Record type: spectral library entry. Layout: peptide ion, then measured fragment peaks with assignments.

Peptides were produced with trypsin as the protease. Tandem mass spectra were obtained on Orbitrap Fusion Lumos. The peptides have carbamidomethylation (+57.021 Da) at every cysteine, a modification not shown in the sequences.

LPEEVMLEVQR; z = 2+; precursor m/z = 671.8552
120.080(14)
129.102(34)
130.086(8)
136.075(100)
143.117(6)
147.113(22)
169.134(6)
171.112(6)
173.128(7)
175.119(10) y1+
181.097(7)
183.149(10) a2+
185.164(8)
197.128(9)
199.108(14)
201.123(13)
204.134(8)
211.144(8) b2+
215.103(8)
223.108(9)
227.102(25)
233.091(5)
234.144(8)
249.159(5)
250.118(13)
254.150(6)
258.144(4)
262.140(7)
272.162(5)
276.167(16)
279.097(4)
283.144(10)
294.181(25)
296.151(7)
309.118(7)
324.146(5)
326.173(7)
327.129(10)
347.229(6)
356.144(17) internal PEE
375.688(4)
376.187(7)
378.165(24)
388.207(5) y6++
402.243(5) y3+
434.244(6)
455.215(7) internal PEEV
457.243(21)
459.219(8)
461.246(4)
511.250(6)
530.267(4)
531.286(11) y4+
572.273(8)
573.297(14)
592.293(8)
644.372(16) y5+
663.826(4)
682.345(16)
719.380(11)
731.463(9)
732.347(4)
737.399(4)
739.408(4)
750.359(6)
775.408(49) y6+
792.417(4)
796.354(4)
820.398(10)
837.465(5)
846.442(8)
858.473(7)
864.452(7)
868.438(15)
874.477(28) y7+
889.412(5)
897.388(9)
915.478(9)
919.494(5)
956.437(4)
967.487(22)
967.977(8)
986.522(5)
1002.524(4)
1003.519(44) y8+
1010.484(4)
1020.530(6)
1022.461(6)
1023.491(4)
1063.563(7)
1064.555(13)
1065.539(6)
1092.521(5)
1114.554(12) y9-H2O+
1132.559(51) y9+
1151.492(5)
1229.613(23) y10+
1230.585(5)
1342.685(11)
1558.819(17)
Confidence: confident, 99%

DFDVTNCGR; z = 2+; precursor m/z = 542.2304
120.081(9) imm(F)
133.043(1) imm(C(cam))
136.076(1)
158.093(2) y1-NH3+
175.087(5)
175.119(4) y1+
187.108(9)
216.098(1) internal TN
217.097(4)
232.141(3) y2+
235.108(88) a2+
245.092(2) b2-H2O+
259.123(1)
263.103(27) b2+
275.081(1) internal NC
288.136(1)
306.145(3)
316.154(1)
343.093(2)
343.143(1)
360.119(4) b3-H2O+
375.145(5) y3-NH3+
376.135(1)
378.130(32) b3+
379.165(2)
392.172(7) y3+
429.199(2)
489.188(4) y4-NH3+
506.215(22) y4+
563.236(4)
573.208(1)
589.250(1) y5-H2O+
590.236(5) y5-NH3+
593.305(1)
607.263(95) y5+
662.304(1)
688.320(2) y6-H2O+
689.307(3) y6-NH3+
706.331(50) y6+
723.366(2)
740.370(2)
777.337(1)
803.346(6) y7-H2O+
804.334(6) y7-NH3+
821.357(100) y7+
850.425(1)
868.401(1)
869.373(1)
940.418(1)
978.411(5)
Confidence: confident, 99%

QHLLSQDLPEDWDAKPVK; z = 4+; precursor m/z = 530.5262
159.092(2) imm(W)
169.134(2) internal PV-CO
171.113(2)
173.128(1) internal LS-CO
175.119(1)
187.144(1)
197.128(2) internal PV
199.108(7) internal PE-CO
200.139(1) internal AK
201.123(4) internal LS
215.139(2)
216.098(2) internal SQ
227.066(1)
227.103(7) internal PE
244.093(1) internal QD
246.182(1) y2+
248.114(3) b2-H2O+
249.098(7) b2-NH3+
258.145(1)
266.125(5) b2+
274.119(1) internal DW-CO
302.114(2) internal DW
314.099(3)
325.224(2) y3-H2O+
331.125(4) internal SQD
333.194(2)
342.130(10) internal PED
343.235(15) y3+
361.199(3) b3-H2O+
362.183(10) b3-NH3+
379.210(11) b3+
392.230(2)
402.705(1) b7-H2O++
403.198(2) b7-NH3++
417.142(3) internal DWD
444.214(1)
447.272(3)
464.300(2) a4+
471.330(3) y4+
474.284(4) b4-H2O+
475.269(6) b4-NH3+
488.179(3) internal DWDA
492.294(7) b4+
500.215(2)
501.261(1)
528.199(2)
542.367(10) y5+
543.303(1)
557.292(2)
561.317(5) b5-H2O+
562.305(3) b5-NH3+
576.290(2)
578.340(2)
579.327(4) b5+
597.241(1)
603.326(2)
625.225(1)
643.236(9) internal PEDWD
645.333(2)
652.306(5)
657.394(9) y6+
672.349(2)
686.281(1)
689.373(3) b6-H2O+
690.358(11) b6-NH3+
694.350(1)
707.379(3) b6+
713.330(2)
714.276(3) internal PEDWDA
733.351(2)
765.389(1)
787.377(3)
788.368(2)
803.438(2)
804.401(12) b7-H2O+
805.390(20) b7-NH3+
819.466(2)
822.412(22) b7+
824.398(1)
826.423(1)
842.369(4)
843.471(8) y7+
844.494(5)
846.426(5)
871.454(2)
890.474(11)
935.496(2) b8+
939.423(2)
941.456(2)
958.500(28) y8+
1010.494(2)
1038.492(6)
1069.532(6) y9-H2O+
1087.542(27) y9+
1097.526(1)
1148.576(3)
1166.585(5) y10-H2O+
1184.598(100) y10+
1297.678(4) y11+
1405.705(1)
Confidence: confident, 99%